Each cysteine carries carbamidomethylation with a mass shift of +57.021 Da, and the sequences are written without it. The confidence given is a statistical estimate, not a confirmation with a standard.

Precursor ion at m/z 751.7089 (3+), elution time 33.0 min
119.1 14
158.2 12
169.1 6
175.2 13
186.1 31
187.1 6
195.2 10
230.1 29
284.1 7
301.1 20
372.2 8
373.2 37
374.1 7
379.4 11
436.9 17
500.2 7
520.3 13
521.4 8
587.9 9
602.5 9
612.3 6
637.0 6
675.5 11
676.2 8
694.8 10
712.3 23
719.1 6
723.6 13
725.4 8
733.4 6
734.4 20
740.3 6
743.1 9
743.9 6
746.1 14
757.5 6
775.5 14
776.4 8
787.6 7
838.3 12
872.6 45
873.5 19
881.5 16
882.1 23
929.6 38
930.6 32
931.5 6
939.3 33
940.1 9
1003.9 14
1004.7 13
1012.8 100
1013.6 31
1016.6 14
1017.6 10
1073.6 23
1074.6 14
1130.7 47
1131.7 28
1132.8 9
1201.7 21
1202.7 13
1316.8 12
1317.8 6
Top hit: TQFDSTQNKTETDIALRER 0.99
Chemical formula: C93H153N29O36 | Theoretical neutral mass: 2252.1033 Da | Error: +0.7 ppm | Intensity explained: 35% | Bonds covered: 10 of 18 | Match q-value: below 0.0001 | Organism: Toxoplasma gondii | Observed mass: 2252.105 Da
Fragment ions: 158.2 -> y1-NH3; 175.2 -> y1; 230.1 -> b2; 379.4 -> y6(2+); 436.9 -> y7(2+); 602.5 -> y10(2+); 675.5 -> y17(3+); 723.6 -> y12(2+); 746.1 -> prec-H2O(3+); 757.5 -> y6; 787.6 -> y13(2+); 838.3 -> y14(2+); 872.6 -> y7; 873.5 -> y7 iso1; 881.5 -> y15(2+); 939.3 -> y16(2+); 1012.8 -> y17(2+)

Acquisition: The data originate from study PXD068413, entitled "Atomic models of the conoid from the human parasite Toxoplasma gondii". Species: Toxoplasma gondii. Proteolytic enzyme: trypsin. Spectra from Orbitrap Eclipse. Fragment m/z values are accurate only to about 0.5.